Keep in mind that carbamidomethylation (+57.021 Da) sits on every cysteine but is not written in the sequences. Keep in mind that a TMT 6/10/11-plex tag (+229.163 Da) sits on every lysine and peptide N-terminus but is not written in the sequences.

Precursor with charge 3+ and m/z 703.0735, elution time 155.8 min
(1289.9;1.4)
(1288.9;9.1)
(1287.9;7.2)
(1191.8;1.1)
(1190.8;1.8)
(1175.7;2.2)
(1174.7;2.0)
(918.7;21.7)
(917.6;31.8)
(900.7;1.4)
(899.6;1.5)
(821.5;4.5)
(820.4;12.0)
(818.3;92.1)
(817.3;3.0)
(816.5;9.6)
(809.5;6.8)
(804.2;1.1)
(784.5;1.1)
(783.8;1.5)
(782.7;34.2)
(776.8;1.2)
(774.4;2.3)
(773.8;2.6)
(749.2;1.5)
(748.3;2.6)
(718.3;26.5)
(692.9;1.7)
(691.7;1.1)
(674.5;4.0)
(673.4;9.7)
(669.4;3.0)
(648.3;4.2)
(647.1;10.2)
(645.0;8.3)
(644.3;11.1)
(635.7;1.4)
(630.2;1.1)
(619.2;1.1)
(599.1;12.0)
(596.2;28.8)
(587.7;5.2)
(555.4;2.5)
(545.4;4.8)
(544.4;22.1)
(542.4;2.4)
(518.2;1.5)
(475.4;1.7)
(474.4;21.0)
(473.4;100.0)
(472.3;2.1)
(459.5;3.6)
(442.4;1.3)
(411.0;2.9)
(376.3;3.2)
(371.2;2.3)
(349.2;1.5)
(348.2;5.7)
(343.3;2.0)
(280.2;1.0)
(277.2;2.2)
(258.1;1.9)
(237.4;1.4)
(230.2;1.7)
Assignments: 376.3 y1 | 473.4 y2 | 544.4 y3 | 673.4 y4 | 820.4 y5 | 411.0 y5^2 | 596.2 y8^2 | 343.3 b1 | 555.4 b3 | 669.4 b4 | 816.5 b5 | 917.6 b6 | 1174.7 b8 | 1287.9 b9 | 644.3 b9^2 | 718.3 b10^2 | 782.7 b11^2 | 818.3 b12^2 | 474.4 y2 13C | 545.4 y3 13C | 674.5 y4 13C | 821.5 y5 13C | 918.7 b6 13C
Call: LVLNFTPCIFEAPK
Confidence in the match: 99%
Chemical formula: C94[13C]8H161N19[15N]2O24S
Monoisotopic mass: 2106.1953 Da
Mass error: +1.6 ppm
Share of listed intensity explained: 79%
Backbone bonds with an ion: 11 of 13
Protein match: Coiled-coil domain-containing protein 47 (PAPYR_8039, A0ABQ8UEV3)
Location: 266-279
Organism: Paratrimastix pyriformis
Measured neutral mass: 2106.199 Da
Order not shown by the fragments: V2-L3, P7-C8

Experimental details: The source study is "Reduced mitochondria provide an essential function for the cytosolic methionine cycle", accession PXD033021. Species: Paratrimastix pyriformis. The sample: material: cells; tmt channels: differential centrifugation subcellular fractions (LOPIT). Cleaved with trypsin. Spectra from Orbitrap Fusion, fragmentation method CID. The fragment scans are low resolution (about ±0.5 m/z).